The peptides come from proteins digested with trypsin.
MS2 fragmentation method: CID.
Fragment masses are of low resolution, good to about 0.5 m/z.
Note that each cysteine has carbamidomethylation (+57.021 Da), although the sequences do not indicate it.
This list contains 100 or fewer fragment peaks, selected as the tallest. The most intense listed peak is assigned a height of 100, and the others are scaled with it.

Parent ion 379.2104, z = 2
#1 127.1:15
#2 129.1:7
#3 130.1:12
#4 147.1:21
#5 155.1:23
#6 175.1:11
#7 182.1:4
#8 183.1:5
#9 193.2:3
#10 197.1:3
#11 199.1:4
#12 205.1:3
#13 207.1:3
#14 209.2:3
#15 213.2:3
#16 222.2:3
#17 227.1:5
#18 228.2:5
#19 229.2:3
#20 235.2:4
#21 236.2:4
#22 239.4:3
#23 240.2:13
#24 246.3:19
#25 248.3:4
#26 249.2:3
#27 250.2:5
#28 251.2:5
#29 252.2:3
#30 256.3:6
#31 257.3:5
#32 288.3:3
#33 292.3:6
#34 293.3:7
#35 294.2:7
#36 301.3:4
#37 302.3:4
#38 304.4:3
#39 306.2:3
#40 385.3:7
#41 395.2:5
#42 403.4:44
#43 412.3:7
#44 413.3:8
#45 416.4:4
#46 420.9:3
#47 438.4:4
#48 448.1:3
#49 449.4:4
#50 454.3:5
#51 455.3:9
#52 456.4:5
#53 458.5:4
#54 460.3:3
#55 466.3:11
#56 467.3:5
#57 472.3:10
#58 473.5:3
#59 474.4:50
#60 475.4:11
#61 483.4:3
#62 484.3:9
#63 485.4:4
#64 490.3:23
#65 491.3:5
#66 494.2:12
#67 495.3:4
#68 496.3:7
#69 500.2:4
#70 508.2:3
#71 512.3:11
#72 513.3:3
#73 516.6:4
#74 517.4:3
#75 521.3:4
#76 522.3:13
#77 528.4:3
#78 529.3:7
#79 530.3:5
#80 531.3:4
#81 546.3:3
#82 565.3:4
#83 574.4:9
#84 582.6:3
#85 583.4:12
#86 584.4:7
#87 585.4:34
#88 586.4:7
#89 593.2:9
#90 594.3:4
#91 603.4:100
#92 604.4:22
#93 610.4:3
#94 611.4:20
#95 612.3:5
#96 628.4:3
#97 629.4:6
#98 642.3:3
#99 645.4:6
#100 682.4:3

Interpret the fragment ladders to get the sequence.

For precursor m/z 379.2104 and charge 2+: neutral mass 756.406 Da.

y series, reading in from the C-terminus, initial value water plus a proton (19.018):
y1 147.1: +128.1 = K/Q
y2 246.3: +99.2 = V
y4 474.4: +228.1 = possibly D + L/I, or E + V, or M + P, or N + N
y5 603.4: +129.0 = E
MH+ exceeds the last y ion by 154.0, corresponding to possibly G + P

The b ions, taken from the N-terminus, build up from a proton (1.007):
b2 155.1: +154.1 = possibly G + P
b4 413.3: +258.2 = a mass that would fit E + E
b5 512.3: +99.0 = V
b6 611.4: +99.1 = V
What is left from the last b ion to MH+ less water: 128.0 = K/Q

Across the two ladders, b 413.3 to the complement of y 474.4: 129.3 = E

Result: [154.1 Da]EEVV(K/Q), incomplete where a mass is shown.

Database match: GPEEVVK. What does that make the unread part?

The gap of 154.1 is GP, calculated 154.074.
Calculated mass 756.402 Da; observed 756.406 Da.

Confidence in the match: firm, 98%
Explained peaks: 127.1 = a2, 130.1 = y1-17, 147.1 = y1, 155.1 = b2, 246.3 = y2, 395.2 = b4-18, 413.3 = b4, 474.4 = y4, 475.4 = y4 iso1, 484.3 = a5, 494.2 = b5-18, 495.3 = b5-18 iso1, 512.3 = b5, 513.3 = b5 iso1, 583.4 = a6, 585.4 = y5-18, 593.2 = b6-18, 594.3 = b6-18 iso1, 603.4 = y5, 604.4 = y5 iso1, 611.4 = b6, 612.3 = b6 iso1, 682.4 = y6-18